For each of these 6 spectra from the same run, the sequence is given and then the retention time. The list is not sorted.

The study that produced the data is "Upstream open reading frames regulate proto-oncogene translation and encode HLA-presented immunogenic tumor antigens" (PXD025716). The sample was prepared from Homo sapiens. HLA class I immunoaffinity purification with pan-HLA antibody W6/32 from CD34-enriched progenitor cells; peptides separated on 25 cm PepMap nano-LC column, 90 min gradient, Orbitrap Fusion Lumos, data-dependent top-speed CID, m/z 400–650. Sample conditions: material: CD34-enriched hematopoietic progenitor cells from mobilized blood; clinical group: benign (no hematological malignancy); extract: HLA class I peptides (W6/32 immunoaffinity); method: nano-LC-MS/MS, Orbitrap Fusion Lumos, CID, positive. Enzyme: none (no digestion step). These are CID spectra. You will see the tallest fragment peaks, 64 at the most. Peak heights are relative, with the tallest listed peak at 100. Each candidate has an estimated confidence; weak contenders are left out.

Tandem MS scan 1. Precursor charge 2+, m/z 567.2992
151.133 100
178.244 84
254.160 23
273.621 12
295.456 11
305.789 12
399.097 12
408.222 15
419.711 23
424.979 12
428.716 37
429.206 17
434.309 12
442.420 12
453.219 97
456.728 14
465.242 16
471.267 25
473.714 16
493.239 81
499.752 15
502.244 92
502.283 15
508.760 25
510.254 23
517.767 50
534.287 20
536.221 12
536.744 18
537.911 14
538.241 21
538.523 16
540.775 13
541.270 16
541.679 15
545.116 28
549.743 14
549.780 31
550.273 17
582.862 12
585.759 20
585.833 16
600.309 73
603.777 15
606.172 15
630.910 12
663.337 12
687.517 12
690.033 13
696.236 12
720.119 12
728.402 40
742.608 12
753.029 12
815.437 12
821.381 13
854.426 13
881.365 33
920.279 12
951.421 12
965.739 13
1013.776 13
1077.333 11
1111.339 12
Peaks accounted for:
b7^2 408.222
b8-NH3^2 456.728
b8^2 465.242
b4 471.267
b9-H2O^2 499.752
b9^2 508.760
y5 534.287
b5 600.309
y6 663.337
b6 728.402
b7 815.437
Top candidate: NRSIEKSNSV (0.99)
RT (min): 13.5

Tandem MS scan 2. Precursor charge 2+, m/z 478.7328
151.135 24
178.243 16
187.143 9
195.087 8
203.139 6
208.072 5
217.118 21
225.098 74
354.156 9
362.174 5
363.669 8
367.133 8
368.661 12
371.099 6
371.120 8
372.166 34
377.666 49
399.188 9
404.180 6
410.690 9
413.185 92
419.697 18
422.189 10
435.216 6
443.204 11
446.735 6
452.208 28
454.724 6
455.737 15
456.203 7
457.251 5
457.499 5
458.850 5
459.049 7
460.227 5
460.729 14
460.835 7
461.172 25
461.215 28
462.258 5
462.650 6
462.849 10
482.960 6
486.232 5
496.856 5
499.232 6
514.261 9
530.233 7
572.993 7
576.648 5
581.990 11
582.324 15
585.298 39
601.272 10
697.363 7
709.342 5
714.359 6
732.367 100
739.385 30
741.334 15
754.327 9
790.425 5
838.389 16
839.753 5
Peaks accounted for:
y2 203.139
b2 225.098
b3-H2O 354.156
b7-H2O^2 368.661
b3 372.166
b7^2 377.666
b8-H2O^2 404.180
b8^2 413.185
y8^2 435.216
b4 443.204
y5 514.261
b5 530.233
y6 585.298
y7-H2O 714.359
y7 732.367
b7 754.327
Top candidate: SHFASSHAL (0.99)
RT (min): 18.0

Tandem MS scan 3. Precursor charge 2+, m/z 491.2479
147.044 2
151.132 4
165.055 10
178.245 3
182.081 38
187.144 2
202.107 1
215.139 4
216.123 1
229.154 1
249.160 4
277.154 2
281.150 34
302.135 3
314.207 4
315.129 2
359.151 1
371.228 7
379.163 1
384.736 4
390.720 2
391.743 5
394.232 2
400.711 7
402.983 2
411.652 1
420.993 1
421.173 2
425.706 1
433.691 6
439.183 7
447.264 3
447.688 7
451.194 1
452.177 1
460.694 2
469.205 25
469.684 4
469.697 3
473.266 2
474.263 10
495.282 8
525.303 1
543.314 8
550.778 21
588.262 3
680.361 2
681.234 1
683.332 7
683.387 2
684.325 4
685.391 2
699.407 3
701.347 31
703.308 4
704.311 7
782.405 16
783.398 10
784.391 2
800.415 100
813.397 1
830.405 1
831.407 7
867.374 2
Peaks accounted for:
y1 182.081
internal TI-CO 187.144
internal TI 215.139
y2 281.150
b3 302.135
internal TIV 314.207
internal EGQ 315.129
y3 394.232
b5-H2O 469.205
y4 495.282
b6 588.262
y6 680.361
b7-H2O 683.332
b7-NH3 684.325
b7 701.347
b8-H2O 782.405
b8 800.415
Top candidate: TAEGQTIVY (0.99)
RT (min): 42.3

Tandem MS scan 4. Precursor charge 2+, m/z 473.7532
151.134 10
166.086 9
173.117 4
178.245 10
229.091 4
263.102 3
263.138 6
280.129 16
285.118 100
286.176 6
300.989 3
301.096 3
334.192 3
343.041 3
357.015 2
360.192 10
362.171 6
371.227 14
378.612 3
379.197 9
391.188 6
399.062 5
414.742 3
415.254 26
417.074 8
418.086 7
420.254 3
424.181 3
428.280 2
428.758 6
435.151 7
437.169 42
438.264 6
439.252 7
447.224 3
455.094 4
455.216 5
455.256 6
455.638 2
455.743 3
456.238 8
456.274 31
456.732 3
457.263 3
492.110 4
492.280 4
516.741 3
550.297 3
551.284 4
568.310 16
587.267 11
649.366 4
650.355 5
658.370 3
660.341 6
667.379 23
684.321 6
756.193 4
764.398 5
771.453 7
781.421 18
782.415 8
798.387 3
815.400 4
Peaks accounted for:
y1 166.086
y2-NH3 263.102
y2 280.129
y3-NH3 362.171
internal SAIV 371.227
y3 379.197
y4 492.280
b6-H2O 550.297
b6-NH3 551.284
b6 568.310
b7-H2O 649.366
y6 650.355
b7 667.379
b8-NH3 764.398
b8 781.421
Top candidate: QPASAIVNF (0.99)
RT (min): 59.8

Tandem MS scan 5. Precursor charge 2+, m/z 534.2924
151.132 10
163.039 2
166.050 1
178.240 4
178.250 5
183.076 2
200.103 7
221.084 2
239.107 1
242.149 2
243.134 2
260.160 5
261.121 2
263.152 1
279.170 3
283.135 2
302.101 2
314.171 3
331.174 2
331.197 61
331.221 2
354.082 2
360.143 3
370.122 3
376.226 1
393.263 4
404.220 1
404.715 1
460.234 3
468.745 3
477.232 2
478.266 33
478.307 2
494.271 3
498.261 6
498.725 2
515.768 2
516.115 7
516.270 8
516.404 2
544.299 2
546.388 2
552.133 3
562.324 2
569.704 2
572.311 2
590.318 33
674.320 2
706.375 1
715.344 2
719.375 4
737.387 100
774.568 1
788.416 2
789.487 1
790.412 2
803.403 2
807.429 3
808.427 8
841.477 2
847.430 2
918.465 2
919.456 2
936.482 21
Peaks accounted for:
internal AQ 200.103
y2-H2O 242.149
y2-NH3 243.134
y2 260.160
y3-NH3 314.171
y3 331.197
b4 477.232
y4 478.266
a5 562.324
b5-H2O 572.311
b5 590.318
y6 706.375
b6-H2O 719.375
b6 737.387
b7-H2O 790.412
y7 807.429
b7 808.427
b8-H2O 918.465
b8-NH3 919.456
b8 936.482
Top candidate: FLTDLFAQL (0.99)
RT (min): 101.6

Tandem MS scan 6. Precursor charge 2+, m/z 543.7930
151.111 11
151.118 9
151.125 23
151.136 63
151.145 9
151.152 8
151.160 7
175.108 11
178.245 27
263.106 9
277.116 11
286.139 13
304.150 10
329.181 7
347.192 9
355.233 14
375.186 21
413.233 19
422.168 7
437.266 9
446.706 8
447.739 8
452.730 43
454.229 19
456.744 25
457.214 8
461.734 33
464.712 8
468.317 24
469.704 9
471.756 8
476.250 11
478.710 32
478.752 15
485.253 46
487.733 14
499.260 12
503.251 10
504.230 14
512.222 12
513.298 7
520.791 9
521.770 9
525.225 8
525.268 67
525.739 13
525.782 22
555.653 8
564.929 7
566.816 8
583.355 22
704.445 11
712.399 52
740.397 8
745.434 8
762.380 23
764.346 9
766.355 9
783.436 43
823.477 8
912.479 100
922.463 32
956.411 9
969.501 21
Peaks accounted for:
y2 175.108
y3-H2O 286.139
y3 304.150
y4 375.186
b8-H2O^2 447.739
b8^2 456.744
b9-H2O^2 476.250
b9^2 485.253
y5 504.230
b5 583.355
b6 712.399
b7 783.436
b8 912.479
b9 969.501
Top candidate: ALRELEAEGV (0.98)
RT (min): 41.9